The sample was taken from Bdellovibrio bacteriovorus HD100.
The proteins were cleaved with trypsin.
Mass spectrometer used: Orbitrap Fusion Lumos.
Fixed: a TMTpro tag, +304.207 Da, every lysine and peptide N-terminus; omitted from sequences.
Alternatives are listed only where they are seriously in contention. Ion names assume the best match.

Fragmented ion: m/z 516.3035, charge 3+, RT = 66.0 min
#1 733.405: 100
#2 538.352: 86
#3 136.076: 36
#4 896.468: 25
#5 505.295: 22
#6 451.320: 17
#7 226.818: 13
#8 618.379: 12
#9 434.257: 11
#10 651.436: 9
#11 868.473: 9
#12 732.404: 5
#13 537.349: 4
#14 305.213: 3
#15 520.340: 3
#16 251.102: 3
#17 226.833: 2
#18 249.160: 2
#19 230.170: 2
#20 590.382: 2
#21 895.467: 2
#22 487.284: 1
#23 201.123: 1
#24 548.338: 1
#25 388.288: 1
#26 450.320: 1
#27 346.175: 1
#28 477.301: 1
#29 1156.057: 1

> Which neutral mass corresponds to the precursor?
Applying (m/z − 1.00728) × 3 yields 1545.889 Da.

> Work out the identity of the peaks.
451.320 = y1 +K; 538.352 = y2 +S; 651.436 = y3 +I; 434.257 = b1 +E; 505.295 = b2 +A; 618.379 = b3 +L; 733.405 = b4 +D; 896.468 = b5 +Y; 520.340 = y2-H2O; 487.284 = b2-H2O; 477.301 = a2; 590.382 = a3; 868.473 = a5; 201.123 = int(IS); 136.076 = immonium Y; 305.213 = whole tag

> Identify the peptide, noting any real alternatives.
EALDYISK (0.99)

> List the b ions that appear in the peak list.
b1, b2, b3, b4 and b5.

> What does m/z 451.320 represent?
The ion at m/z 451.320 is y1, corresponding to the last residue (K), charge 1+.